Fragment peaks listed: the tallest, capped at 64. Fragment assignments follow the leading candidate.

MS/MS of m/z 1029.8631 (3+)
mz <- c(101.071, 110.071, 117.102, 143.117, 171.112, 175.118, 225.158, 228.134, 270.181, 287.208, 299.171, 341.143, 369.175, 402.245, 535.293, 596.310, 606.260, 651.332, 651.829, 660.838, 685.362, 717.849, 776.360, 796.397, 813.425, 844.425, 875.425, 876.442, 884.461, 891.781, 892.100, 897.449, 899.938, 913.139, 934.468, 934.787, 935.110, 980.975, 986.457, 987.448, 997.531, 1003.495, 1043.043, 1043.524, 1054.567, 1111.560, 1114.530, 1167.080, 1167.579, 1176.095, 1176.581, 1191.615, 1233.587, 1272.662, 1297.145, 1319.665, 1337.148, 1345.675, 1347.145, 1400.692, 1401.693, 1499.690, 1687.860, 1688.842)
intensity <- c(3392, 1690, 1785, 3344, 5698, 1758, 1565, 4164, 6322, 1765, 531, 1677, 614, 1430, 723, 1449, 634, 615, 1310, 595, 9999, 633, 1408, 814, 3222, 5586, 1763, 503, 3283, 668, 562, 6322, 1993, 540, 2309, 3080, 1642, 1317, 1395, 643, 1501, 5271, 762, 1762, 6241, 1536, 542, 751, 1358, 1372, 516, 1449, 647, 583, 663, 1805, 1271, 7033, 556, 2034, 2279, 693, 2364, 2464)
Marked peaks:
175.118  y1
402.245  y3
685.362  y6
813.425  y7
884.461  y8
997.531  y9
1054.567  y10
1191.615  y11
596.310  y11 2+
1319.665  y12
717.849  y13 2+
1687.860  y16
844.425  y16 2+
1043.043  y20 2+
1111.560  y21 2+
1297.145  y25 2+
1345.675  y26 2+
171.112  b2
270.181  b3
1003.495  b10
1272.662  b13
796.397  y7-NH3
651.332  y12-H2O 2+
651.829  y12-NH3 2+
899.938  y17-NH3 2+
1167.080  y22-NH3 2+
1337.148  y26-NH3 2+
1400.692  y27-H2O 2+
535.293  b6-NH3
986.457  b10-NH3
876.442  b18-NH3 2+
143.117  a2
228.134  int VQ
341.143  int PGAD
369.175  int PGVD
606.260  int PGADQH
101.071  imm Q
110.071  imm H
1167.579  y22-NH3 2+ M+1
Sequence: GLVQPGADQHGLVQPGVDQHGLAQPGEVQR (prob. 99%)
PTMs: none; Formula: C132H211N43O43; Theoretical neutral mass: 3086.5646 Da; Cleavages seen: 18 of 29; Protein: Glutamine-rich protein 2 (QRICH2, Q9H0J4); Neutral mass: 3086.567 Da; Residues whose order the peaks leave open: G1-L2, G6-Q9, G11-V13, P15-V17, P25-E27, V28-Q29

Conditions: Species of origin: Homo sapiens. Conditions of this sample: material: ejaculated spermatozoa. The digestion used trypsin. Fragmentation used: HCD.